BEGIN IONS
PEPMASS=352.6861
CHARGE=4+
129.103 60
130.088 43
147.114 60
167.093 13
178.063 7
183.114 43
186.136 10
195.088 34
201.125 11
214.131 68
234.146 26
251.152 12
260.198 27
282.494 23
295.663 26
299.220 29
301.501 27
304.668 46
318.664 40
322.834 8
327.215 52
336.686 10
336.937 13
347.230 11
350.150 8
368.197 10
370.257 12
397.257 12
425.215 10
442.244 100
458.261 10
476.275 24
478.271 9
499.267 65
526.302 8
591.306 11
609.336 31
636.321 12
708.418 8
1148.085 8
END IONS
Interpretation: RGLDGHVM[+15.9949]EHLK
Est. probability: 0.99
Alternative assignments: -
Theoretical neutral mass: 1406.7089 Da
Precursor mass error: +4.6 ppm
Explained intensity: 70%
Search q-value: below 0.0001
Observed mass: 1406.715 Da
Order taken from the database: R1-G2
Peak assignments: y1 (147.11), y2 (260.20), y3 (397.26), y4 (526.30), y8+++ (322.83), b2 (214.13), b3 (327.22), b4 (442.24), b5 (499.27), b6 (636.32), b6++ (318.66), b7++ (368.20), y1-H2O (129.10), y1-NH3 (130.09), y5-CH4SO (609.34), b4-NH3 (425.22), a2 (186.14), a3 (299.22), precursor-CH4SO++++ (336.69), internal GH-CO (167.09), internal GH (195.09), internal HL (251.15), precursor-CH4SO++++ isotope (336.94)

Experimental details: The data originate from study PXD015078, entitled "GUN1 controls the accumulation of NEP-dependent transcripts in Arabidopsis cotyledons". Source organism: Arabidopsis thaliana. Recorded for this sample: strain: Col-0; genotype: wild type; material: seedlings (cotyledons); treatment: lincomycin; time: 6 days after sowing; extract: soluble protein fraction. Proteins were cut into peptides with trypsin. Measurements were performed with Q Exactive as the instrument.